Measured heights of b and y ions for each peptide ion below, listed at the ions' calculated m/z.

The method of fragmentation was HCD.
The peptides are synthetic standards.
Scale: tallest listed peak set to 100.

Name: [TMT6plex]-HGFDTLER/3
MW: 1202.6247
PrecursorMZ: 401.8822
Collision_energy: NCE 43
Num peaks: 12
175.1190 52 y1
184.1182 100 b1^2+
212.6289 9 b2^2+
304.1616 20 y2
343.6766 5 b4^2+
367.2291 32 b1
417.2456 16 y3
424.2506 41 b2
518.2933 24 y4
571.3190 2 b3
633.3203 11 y5
686.3459 5 b4

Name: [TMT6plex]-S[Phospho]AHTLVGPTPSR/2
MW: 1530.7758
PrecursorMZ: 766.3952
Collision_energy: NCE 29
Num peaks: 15
175.1190 34 y1
359.2037 37 y3
397.1686 56 b1
468.2057 10 b2
488.2467 6 b7^2+
557.3042 22 y5
605.2646 15 b3
614.3256 100 y6
713.3940 44 y7
826.4781 39 y8
918.4647 22 b6
927.5258 40 y9
1064.5847 37 y10
1135.6218 44 y11
1173.5867 6 b9

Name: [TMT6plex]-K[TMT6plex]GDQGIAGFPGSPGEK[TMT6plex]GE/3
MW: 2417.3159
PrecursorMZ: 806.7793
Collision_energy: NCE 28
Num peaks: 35
380.2419 29 b3^2+
423.2319 20 y6^2+
444.2712 3 b4^2+
466.7480 4 y7^2+
472.7819 10 b5^2+
529.3240 25 b6^2+
543.7851 57 y9^2+
562.3398 7 y3
564.8425 29 b7^2+
587.4281 2 b1
593.3532 60 b8^2+
617.3193 6 y10^2+
645.8300 1 y11^2+
666.8875 100 b9^2+
681.3486 1 y12^2+
691.3824 2 y4
715.4138 3 b10^2+
743.9246 6 b11^2+
748.4039 4 y5
759.4765 3 b3
787.4406 17 b12^2+
845.4566 27 y6
887.5351 1 b4
928.9990 1 b15^2+
932.4886 4 y7
944.5566 1 b5
989.5101 6 y8
1057.6406 3 b6
1086.5629 38 y9
1128.6777 3 b7
1185.6992 4 b8
1233.6312 1 y10
1290.6527 3 y11
1332.7676 8 b9
1361.6898 2 y12

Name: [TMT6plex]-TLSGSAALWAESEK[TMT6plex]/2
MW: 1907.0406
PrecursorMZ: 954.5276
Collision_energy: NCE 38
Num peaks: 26
331.2179 89 b1
376.2757 100 y1
444.3019 53 b2
505.3183 24 y2
531.3340 35 b3
588.3555 23 b4
592.3503 67 y3
675.3875 46 b5
721.3929 34 y4
746.4246 61 b6
792.4301 53 y5
817.4617 96 b7
930.5458 75 b8
978.5094 51 y6
1091.5934 17 y7
1116.6251 17 b9
1162.6306 14 y8
1187.6622 14 b10
1233.6677 4 y9
1316.7048 10 b11
1320.6997 5 y10
1377.7212 8 y11
1403.7368 3 b12
1464.7532 7 y12
1532.7794 3 b13
1577.8373 8 y13

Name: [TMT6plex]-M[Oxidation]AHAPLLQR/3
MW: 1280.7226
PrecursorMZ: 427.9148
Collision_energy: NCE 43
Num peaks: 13
175.1190 86 y1
293.1544 35 b3^2+
303.1775 18 y2
313.7029 12 y5^2+
328.6730 6 b4^2+
377.2056 59 b1
416.2616 67 y3
448.2427 65 b2
529.3456 67 y4
585.3016 14 b3
626.3984 100 y5
656.3387 4 b4
697.4355 16 y6

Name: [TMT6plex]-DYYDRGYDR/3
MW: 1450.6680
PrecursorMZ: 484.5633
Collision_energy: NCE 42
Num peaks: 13
175.1190 100 y1
290.1459 10 y2
333.6695 28 y5^2+
345.1971 64 b1
453.2092 8 y3
500.2403 5 b6^2+
508.2605 47 b2
510.2307 36 y4
554.2463 25 y8^2+
581.7720 5 b7^2+
639.2855 11 b8^2+
671.3238 12 b3
786.3508 11 b4

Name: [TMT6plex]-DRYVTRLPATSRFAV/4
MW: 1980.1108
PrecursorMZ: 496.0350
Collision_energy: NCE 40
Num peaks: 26
118.0863 41 y1
189.1234 17 y2
251.1528 56 b2^2+
332.6844 10 b3^2+
340.8644 100 b6^3+
345.1971 76 b1
382.2186 34 b4^2+
424.7349 20 y8^2+
432.7425 24 b5^2+
434.5891 7 b9^3+
468.2717 17 b10^3+
481.2769 15 y9^2+
492.2929 10 y4
497.2823 20 b11^3+
510.7930 20 b6^2+
546.3143 41 y14^3+
559.3275 90 y10^2+
579.3250 56 y5
609.8513 49 y11^2+
659.3855 29 y12^2+
680.3726 95 y6
740.9172 29 y13^2+
745.4199 29 b11^2+
751.4097 59 y7
848.4625 78 y8
961.5466 10 y9

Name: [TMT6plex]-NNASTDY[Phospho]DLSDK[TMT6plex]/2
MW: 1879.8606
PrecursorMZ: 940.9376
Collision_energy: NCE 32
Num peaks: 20
344.2131 25 b1
376.2757 100 y1
458.2561 28 b2
491.3027 15 y2
529.2932 30 b3
578.3347 18 y3
616.3252 16 b4
691.4188 41 y4
717.3729 6 b5
806.4457 6 y5
832.3998 29 b6
1049.4753 16 y6
1164.5023 5 y7
1190.4564 18 b8
1265.5500 6 y8
1303.5405 6 b9
1352.5820 8 y9
1423.6191 6 y10
1505.5995 18 b11
1537.6621 6 y11

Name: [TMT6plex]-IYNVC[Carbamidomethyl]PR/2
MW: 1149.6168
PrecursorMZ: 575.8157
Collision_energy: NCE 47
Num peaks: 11
175.1190 34 y1
272.1717 50 y2
343.2543 69 b1
432.2024 14 y3
506.3176 55 b2
531.2708 9 y4
620.3605 100 b3
645.3137 7 y5
719.4290 12 b4
808.3770 16 y6
879.4596 1 b5

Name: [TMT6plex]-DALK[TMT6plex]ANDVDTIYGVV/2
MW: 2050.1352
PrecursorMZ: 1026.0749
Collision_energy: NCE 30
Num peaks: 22
217.1547 4 y2
274.1761 1 y3
345.1971 8 b1
416.2343 2 b2
437.2395 3 y4
529.3184 3 b3
593.8452 42 b7^2+
643.3795 11 b8^2+
700.8929 69 b9^2+
751.4167 96 b10^2+
807.9588 96 b11^2+
886.5762 3 b4
889.4905 55 b12^2+
918.0012 100 b13^2+
957.6133 2 b5
967.5354 41 b14^2+
1071.6562 1 b6
1186.6832 4 b7
1285.7516 3 b8
1400.7786 3 b9
1501.8263 3 b10
1614.9103 3 b11

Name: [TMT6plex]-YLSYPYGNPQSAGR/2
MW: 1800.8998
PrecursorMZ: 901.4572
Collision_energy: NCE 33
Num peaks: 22
175.1190 14 y1
232.1404 6 y2
303.1775 7 y3
390.2096 10 y4
393.2336 100 b1
506.3176 60 b2
518.2681 2 y5
523.7543 3 y10^2+
593.3496 71 b3
605.2860 1 y11^2+
615.3209 26 y6
756.4130 43 b4
786.3853 9 y8
853.4657 2 b5
949.4486 5 y9
1016.5291 5 b6
1046.5013 59 y10
1073.5505 4 b7
1187.5934 13 b8
1209.5647 11 y11
1296.5967 19 y12
1409.6808 11 y13